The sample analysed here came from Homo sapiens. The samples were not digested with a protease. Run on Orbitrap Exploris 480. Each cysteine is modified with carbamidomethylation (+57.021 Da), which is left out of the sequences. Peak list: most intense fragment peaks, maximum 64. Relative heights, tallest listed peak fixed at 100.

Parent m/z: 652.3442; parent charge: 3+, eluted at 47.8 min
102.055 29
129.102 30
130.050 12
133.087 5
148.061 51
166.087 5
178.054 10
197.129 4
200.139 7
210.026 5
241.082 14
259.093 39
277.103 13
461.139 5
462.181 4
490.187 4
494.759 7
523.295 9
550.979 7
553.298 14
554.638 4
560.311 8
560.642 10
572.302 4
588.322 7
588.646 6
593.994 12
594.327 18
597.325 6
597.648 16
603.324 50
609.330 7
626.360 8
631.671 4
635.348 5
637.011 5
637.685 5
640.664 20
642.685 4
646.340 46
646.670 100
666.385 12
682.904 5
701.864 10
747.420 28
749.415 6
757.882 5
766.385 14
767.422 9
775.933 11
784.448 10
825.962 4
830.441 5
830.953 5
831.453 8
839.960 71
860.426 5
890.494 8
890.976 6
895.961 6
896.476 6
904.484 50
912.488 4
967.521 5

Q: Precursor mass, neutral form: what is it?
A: Mass (neutral) 1954.011 Da, computed as (m/z − 1.00728) × 3.

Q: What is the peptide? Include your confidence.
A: (pyro)-QLAKELTAEKRLEGQEE (confidence 0.99)

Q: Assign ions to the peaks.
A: 102.055 imm(E), 130.050 y1-H2O+, 148.061 y1+, 197.129 a2+, 200.139 internal-AK, 259.093 y2-H2O+, 277.103 y2+, 462.181 y4+, 494.759 y8++, 553.298 b5+, 626.360 b11++, 646.340 precursor-H2O+++, 646.670 precursor-NH3+++, 666.385 b6+, 682.904 b12++, 701.864 y12++, 747.420 b13++, 749.415 b7-H2O+, 757.882 y13-NH3++, 766.385 y13++, 767.422 b7+, 775.933 b14++, 830.441 y14++, 830.953 b15-H2O++, 831.453 b15-NH3++, 839.960 b15++, 895.961 b16-NH3++, 904.484 b16++, 967.521 b9+

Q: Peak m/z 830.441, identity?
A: For m/z 830.441, the assignment is y14++: the last 14 residues (KELTAEKRLEGQEE), charge 2+.